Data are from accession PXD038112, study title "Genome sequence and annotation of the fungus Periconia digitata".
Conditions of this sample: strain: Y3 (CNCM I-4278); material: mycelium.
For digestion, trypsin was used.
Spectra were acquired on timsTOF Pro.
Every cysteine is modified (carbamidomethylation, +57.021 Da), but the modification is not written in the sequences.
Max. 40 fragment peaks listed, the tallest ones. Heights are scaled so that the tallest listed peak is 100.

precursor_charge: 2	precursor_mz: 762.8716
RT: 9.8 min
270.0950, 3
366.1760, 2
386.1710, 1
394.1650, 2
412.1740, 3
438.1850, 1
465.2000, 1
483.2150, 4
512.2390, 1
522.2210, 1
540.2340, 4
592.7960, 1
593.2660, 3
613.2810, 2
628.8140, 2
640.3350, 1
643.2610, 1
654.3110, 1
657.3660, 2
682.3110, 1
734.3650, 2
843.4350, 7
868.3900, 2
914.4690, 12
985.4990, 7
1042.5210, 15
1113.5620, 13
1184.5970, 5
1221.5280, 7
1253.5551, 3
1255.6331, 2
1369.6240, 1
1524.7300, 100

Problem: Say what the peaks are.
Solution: 657.3660 -> y6+ | 843.4350 -> y8+ | 914.4690 -> y9+ | 985.4990 -> y10+ | 1042.5210 -> y11+ | 1113.5620 -> y12+ | 1184.5970 -> y13+ | 592.7960 -> y13++ | 1255.6331 -> y14+ | 734.3650 -> y16++ | 483.2150 -> b6+ | 540.2340 -> b7+ | 682.3110 -> b9+ | 868.3900 -> b11+ | 1253.5551 -> b15+ | 640.3350 -> y6-NH3+ | 394.1650 -> b5-H2O+ | 465.2000 -> b6-H2O+ | 522.2210 -> b7-H2O+ | 593.2660 -> b8-H2O+ | 1524.7300 -> precursor+

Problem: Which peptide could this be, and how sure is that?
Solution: GPDAAAGAAGEDAAKPR
Estimated probability: 99%
Could also be: none in contention

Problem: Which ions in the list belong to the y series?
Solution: y6, y8, y9, y10, y11, y12, y13, y14 and y16.

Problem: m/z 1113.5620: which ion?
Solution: m/z 1113.5620 is due to y12+, that is, the last 12 residues (AGAAGEDAAKPR), charge 1+.